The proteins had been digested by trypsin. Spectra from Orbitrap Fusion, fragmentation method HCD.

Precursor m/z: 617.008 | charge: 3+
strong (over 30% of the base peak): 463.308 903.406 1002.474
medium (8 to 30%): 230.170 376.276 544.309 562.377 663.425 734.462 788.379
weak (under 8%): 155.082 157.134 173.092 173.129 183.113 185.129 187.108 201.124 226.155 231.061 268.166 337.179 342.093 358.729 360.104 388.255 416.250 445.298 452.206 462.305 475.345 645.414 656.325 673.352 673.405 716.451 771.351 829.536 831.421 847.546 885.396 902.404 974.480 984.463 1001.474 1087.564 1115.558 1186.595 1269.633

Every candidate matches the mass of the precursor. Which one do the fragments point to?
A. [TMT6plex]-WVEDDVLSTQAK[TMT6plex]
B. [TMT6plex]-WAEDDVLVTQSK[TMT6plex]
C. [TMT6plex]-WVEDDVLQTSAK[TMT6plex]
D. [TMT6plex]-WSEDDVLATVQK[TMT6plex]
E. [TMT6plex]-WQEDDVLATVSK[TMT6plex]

E fits best. How many b and y ions does each candidate match? 2 for A, 3 for B, 2 for C, 3 for D and 14 for E.

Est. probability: 99%
Assigned peaks: internal AT-H2O 155.08 | internal LA-CO 157.13 | internal AT 173.09 | internal TV-CO 173.13 | internal TV-H2O 183.11 | internal LA 185.13 | internal VS 187.11 | internal TV 201.12 | cleaved tag 230.17 | internal DD 231.06 | internal EDD-H2O 342.09 | y5-H2O++ 358.73 | internal EDD 360.10 | y1 376.28 | a1 388.26 | b1 416.25 | y2-H2O 445.30 | y2 463.31 | b2 544.31 | y3 562.38 | y4-H2O 645.41 | b3-NH3 656.33 | y4 663.43 | b3 673.35 | y5-H2O 716.45 | y5 734.46 | b4-NH3 771.35 | b4 788.38 | y6-H2O 829.54 | y6 847.55 | b5-H2O 885.40 | b5 903.41 | a6 974.48 | b6-H2O 984.46 | b6 1002.47 | a7 1087.56 | b7 1115.56 | b8 1186.60 | b9-H2O 1269.63